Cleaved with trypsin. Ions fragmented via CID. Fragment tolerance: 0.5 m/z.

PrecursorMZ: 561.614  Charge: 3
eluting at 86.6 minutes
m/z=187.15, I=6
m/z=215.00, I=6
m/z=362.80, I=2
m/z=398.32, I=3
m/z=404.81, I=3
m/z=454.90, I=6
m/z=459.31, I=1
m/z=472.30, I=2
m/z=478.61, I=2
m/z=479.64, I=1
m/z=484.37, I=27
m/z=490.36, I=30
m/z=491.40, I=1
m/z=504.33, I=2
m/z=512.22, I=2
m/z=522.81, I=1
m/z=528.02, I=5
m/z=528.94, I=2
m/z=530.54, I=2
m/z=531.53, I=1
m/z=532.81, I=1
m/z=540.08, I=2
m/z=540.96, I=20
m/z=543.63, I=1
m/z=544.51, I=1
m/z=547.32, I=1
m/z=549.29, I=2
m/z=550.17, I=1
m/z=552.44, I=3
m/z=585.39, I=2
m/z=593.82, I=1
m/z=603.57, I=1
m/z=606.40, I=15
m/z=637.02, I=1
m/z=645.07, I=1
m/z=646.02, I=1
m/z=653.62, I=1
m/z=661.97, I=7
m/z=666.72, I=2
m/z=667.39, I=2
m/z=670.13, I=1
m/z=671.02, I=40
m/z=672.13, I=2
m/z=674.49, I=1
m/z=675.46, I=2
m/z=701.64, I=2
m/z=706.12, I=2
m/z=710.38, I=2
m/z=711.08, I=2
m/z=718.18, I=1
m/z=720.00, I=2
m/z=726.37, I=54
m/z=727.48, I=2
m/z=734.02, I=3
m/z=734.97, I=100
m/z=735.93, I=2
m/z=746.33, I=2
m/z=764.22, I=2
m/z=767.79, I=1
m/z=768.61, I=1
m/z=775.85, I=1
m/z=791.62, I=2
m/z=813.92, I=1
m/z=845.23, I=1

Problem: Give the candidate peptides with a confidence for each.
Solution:
1. TLQEMGDIAHQLGNR: 99%

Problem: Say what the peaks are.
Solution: 734.97 y13++; 671.02 y12++; 490.36 y13+++; 484.37 y13-H2O+++; 540.96 y10++; 606.40 y11++; 661.97 y12-H2O++; 187.15 a2+; 454.90 y8++; 215.00 b2+; 528.02 y14+++; 398.32 y7++; 404.81 y11+++; 585.39 b5-H2O+